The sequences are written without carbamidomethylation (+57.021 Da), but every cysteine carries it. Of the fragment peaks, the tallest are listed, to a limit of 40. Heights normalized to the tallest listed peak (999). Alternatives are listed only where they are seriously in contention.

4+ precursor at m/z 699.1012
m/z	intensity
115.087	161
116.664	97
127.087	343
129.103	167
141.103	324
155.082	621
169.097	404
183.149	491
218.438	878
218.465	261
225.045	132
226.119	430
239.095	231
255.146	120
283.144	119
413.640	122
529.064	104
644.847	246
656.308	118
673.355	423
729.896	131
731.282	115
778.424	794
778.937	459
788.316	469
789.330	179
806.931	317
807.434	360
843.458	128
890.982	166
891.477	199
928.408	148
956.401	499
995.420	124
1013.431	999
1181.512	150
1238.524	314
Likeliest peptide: N[+0.9840]GDRGETGPAGPAGPIGPAGARGPAGPQGPR
Posterior probability: 85%
Also possible: something unlisted (15%)
Modifications: deamidation on N1
Chemical formula: C116H185N41O40
Intensity explained: 68%
Cleavages seen: 9 of 30
Protein's organism: Mus musculus
Ions assigned: internal GP-CO = 127.087, internal PA-CO = 141.103, internal GP = 155.082, internal PA = 169.097, internal PQ = 226.119, y2-NH3 = 255.146, y14++ = 644.847, y15++ = 673.355, y16++ = 729.896, b7 = 731.282, y17++ = 778.424, b8 = 788.316, y18++ = 806.931, y18++ M+1 = 807.434, y20++ = 890.982, y20++ M+1 = 891.477, a10 = 928.408, b10 = 956.401, b11-H2O = 995.420, b11 = 1013.431, b13 = 1181.512, b14 = 1238.524

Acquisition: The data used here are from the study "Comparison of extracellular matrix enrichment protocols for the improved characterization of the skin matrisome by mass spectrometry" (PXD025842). Biological source: Mus musculus. Sample conditions: material: back skin; extract: enzymatic decellularization (phospholipase A2). Digestion protease: trypsin. The instrument in this experiment was Q Exactive HF.